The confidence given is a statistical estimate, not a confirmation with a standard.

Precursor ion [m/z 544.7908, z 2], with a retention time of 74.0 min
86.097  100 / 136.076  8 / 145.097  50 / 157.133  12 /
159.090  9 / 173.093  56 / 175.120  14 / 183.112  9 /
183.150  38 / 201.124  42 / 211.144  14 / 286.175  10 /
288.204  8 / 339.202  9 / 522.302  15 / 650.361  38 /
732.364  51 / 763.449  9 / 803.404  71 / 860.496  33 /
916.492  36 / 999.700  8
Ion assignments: 175.120 [y1] | 288.204 [y2] | 732.364 [y5] | 803.404 [y6] | 916.492 [y7] | 173.093 [b2] | 286.175 [b3] | 339.202 [b4-18] | 145.097 [a2] | 86.097 [imm(L/I)] | 159.090 [imm(W)]
Top hit: TAIAWEELR
Match probability: 99%
Mods: none
Share of listed intensity explained: 65%
Cleavages seen: 5 of 8
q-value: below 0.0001
Residues whose order the peaks leave open: T1-A2, W5-E7
Likely also present: EVPIQAIYR (2+), giving 522.302 [y4] | 650.361 [y5] | 763.449 [y6] | 860.496 [y7]

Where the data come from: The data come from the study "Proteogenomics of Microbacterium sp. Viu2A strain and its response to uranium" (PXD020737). In terms of species, the sample is from Microbacterium sp. The sample: strain: Viu2A. Cleavage enzyme: trypsin. The instrument was Q Exactive HF.